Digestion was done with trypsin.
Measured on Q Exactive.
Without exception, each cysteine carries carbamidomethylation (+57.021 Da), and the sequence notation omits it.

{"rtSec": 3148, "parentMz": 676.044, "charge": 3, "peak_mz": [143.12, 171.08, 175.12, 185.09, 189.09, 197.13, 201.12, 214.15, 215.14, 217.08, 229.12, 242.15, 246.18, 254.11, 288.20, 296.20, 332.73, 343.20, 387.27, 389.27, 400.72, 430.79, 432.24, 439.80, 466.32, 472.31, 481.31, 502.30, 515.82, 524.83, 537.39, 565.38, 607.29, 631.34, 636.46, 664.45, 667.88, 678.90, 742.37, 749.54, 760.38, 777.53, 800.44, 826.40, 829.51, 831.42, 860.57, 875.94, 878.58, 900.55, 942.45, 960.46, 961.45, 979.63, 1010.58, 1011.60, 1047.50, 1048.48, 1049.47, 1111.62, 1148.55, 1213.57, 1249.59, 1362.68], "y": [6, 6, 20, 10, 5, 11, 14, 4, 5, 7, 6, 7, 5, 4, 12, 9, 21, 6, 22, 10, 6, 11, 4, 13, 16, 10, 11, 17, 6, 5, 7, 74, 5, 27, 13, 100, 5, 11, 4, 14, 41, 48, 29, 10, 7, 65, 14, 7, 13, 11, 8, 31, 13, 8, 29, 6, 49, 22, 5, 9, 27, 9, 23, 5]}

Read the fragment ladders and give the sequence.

In neutral form, the 3+ precursor at m/z 676.044 has a mass of 2025.110 Da.

We read the y series from the C-terminus, starting from water plus a proton (19.018):
y1 175.12: +156.10 = R
y2 288.20: +113.08 = L/I
y3 387.27: +99.07 = V
y4 502.30: +115.03 = D
y5 631.34: +129.04 = E
y6 760.38: +129.04 = E
y7 831.42: +71.04 = A
y8 960.46: +129.04 = E
y9 1047.50: +87.04 = S
y10 1148.55: +101.05 = T
y11 1249.59: +101.04 = T
y12 1362.68: +113.09 = L/I
From the last y ion up to MH+: 663.44 = a gap (residues unknown)

From a start of one proton (1.007), the b ions read from the N-terminal end:
b 466.32: +465.31 = a gap (residues unknown)
b 565.38: +99.06 = V
b 664.45: +99.07 = V
b 777.53: +113.08 = L/I
b 878.58: +101.05 = T
b 979.63: +101.05 = T

Putting the steps together: <465.31>VVLTTSEAEEDVLR. This is not a full sequence. L = Leu or Ile.

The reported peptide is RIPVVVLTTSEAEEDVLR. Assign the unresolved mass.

465.31 = RIPV (calculated 465.306)
Peptide mass: 2025.111 Da (calculated).

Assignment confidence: near certain, 99%
Fragment annotation: 171.08: TS-H2O internal, 175.12: y1, 189.09: TS internal, 197.13: PV internal, 215.14: LT internal, 217.08: SE internal, 288.20: y2, 296.20: PVV internal, 332.73: b6²⁺, 387.27: y3, 389.27: b7²⁺, 430.79: b8-H2O²⁺, 439.80: b8²⁺, 466.32: b4, 481.31: b9-H2O²⁺, 502.30: y4, 524.83: b10-H2O²⁺, 537.39: a5, 565.38: b5, 631.34: y5, 636.46: a6, 664.45: b6, 742.37: y6-H2O, 749.54: a7, 760.38: y6, 777.53: b7, 831.42: y7, 860.57: b8-H2O, 878.58: b8, 942.45: y8-H2O, 960.46: y8, 979.63: b9, 1047.50: y9, 1148.55: y10, 1249.59: y11, 1362.68: y12